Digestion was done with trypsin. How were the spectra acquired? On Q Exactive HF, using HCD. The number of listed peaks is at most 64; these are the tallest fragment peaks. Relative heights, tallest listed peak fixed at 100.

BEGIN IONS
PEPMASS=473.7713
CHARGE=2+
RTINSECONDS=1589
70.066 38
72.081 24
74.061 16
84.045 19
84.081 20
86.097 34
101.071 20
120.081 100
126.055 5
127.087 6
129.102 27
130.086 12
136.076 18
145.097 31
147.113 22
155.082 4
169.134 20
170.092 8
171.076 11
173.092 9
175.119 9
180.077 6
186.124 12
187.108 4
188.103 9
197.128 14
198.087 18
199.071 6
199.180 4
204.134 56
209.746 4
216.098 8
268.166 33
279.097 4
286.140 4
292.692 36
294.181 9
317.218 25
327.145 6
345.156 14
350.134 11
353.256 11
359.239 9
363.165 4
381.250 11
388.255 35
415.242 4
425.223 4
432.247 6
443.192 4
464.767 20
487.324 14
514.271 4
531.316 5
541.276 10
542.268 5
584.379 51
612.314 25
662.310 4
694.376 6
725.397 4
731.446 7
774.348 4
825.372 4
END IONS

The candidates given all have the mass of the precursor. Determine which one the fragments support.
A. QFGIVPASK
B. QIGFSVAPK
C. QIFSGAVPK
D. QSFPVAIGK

Candidate D.

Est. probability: 99%
Peak identities: 70.066 immonium P, 72.081 immonium V, 84.045 immonium Q-NH3, 84.081 immonium K-NH3, 86.097 immonium L/I, 101.071 a1, 120.081 immonium F, 129.102 y1-H2O, 130.086 y1-NH3, 147.113 y1, 169.134 int(PV-CO), 186.124 y2-H2O, 187.108 y2-NH3, 188.103 a2, 197.128 int(PV), 198.087 b2-H2O, 199.071 b2-NH3, 204.134 y2, 216.098 b2, 268.166 int(PVA), 292.692 y6++, 317.218 y3, 345.156 b3-H2O, 363.165 b3, 381.250 int(PVAI), 388.255 y4, 443.192 b4-NH3, 464.767 prec-H2O++, 487.324 y5, 541.276 b5-H2O, 584.379 y6, 612.314 b6-H2O, 725.397 b7-H2O, 731.446 y7